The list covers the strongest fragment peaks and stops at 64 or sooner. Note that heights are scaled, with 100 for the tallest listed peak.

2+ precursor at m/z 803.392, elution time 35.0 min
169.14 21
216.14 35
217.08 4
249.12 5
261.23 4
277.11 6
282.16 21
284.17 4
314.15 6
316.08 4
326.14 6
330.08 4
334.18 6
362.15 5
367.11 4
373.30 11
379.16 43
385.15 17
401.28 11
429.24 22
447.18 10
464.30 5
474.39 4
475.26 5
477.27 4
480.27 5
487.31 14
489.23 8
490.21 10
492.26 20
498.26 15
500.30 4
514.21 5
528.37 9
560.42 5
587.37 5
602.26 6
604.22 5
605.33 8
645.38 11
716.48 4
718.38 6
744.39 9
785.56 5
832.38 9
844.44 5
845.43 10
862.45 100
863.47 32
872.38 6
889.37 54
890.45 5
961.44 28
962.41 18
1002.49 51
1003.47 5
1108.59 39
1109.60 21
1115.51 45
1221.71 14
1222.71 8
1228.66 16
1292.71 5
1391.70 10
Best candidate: TDPALFVPYDNPEK
Certainty: very strong, 99%
Elemental formula: C74H108N16O24 | Intensity explained: 42% | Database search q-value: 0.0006
Annotation:
314.15  b3+
367.11  b4-H2O+
373.30  y3+
385.15  b4+
480.27  b5-H2O+
487.31  y4+
498.26  b5+
602.26  y5+
645.38  b6+
716.48  a7+
744.39  b7+
844.44  y7-H2O+
845.43  y7-NH3+
862.45  y7+
863.47  y7+ M+1
961.44  y8+
962.41  y8+ M+1
1108.59  y9+
1109.60  y9+ M+1
1221.71  y10+
1222.71  y10+ M+1
1292.71  y11+

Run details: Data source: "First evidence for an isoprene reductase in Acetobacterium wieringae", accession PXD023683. Experimental condition: organism: enrichment culture (Acetobacterium wieringae and Comamonas sp.); material: cells; medium: H2/bicarbonate minimal medium; treatment: no isoprene; time: 10 days. Protease for the digest: trypsin. The measurements used Orbitrap Fusion Lumos as the mass spectrometer and HCD for fragmentation. Fragment masses are of low resolution, good to about 0.5 m/z.